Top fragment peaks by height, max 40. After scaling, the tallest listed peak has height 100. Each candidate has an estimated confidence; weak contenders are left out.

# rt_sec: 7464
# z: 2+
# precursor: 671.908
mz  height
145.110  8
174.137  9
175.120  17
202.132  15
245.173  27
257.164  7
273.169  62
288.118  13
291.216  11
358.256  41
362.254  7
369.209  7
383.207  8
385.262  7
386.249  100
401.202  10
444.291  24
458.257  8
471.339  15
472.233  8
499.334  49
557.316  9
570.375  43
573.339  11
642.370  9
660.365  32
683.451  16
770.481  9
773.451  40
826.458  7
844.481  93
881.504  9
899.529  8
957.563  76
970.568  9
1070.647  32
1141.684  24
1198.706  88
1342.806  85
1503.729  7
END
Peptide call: [iTRAQ4plex]-GALLALSEAVVR
Confidence in the match: confident
Close rivals: -
Molecular formula: C57[13C]3H107N16[15N]O17
Calculated monoisotopic mass: 1341.8102 Da
Matched intensity: 84%
Bonds covered: 10 of 11
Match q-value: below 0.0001
Organism: Acidithiobacillus ferrooxidans
Precursor neutral mass: 1341.801 Da
Order taken from the database: none
Peak labels: intact tag 145.110; a1 174.137; y1 175.120; b1 202.132; a2 245.173; y2-17 257.164; b2 273.169; internal SEA 288.118; a3 358.256; b3 386.249; internal ALSE 401.202; y4 444.291; a4 471.339; b4 499.334; b5 570.375; y5 573.339; y6 660.365; b6 683.451; b7 770.481; y7 773.451; y8 844.481; b8-18 881.504; b8 899.529; y9 957.563; b9 970.568; y10 1070.647; y11 1141.684; prec 1342.806

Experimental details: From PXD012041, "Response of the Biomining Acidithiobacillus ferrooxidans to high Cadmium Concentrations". The biological source of the sample is Acidithiobacillus ferrooxidans ATCC 53993. The sample: strain: ATCC 53993; material: cells; itraq mix: control (114), adapted to 100 mM CdSO4 (115), 60 min shock in 75 mM CdSO4 (116). The peptides come from proteins digested with trypsin. What were the spectra measured on? TripleTOF 5600.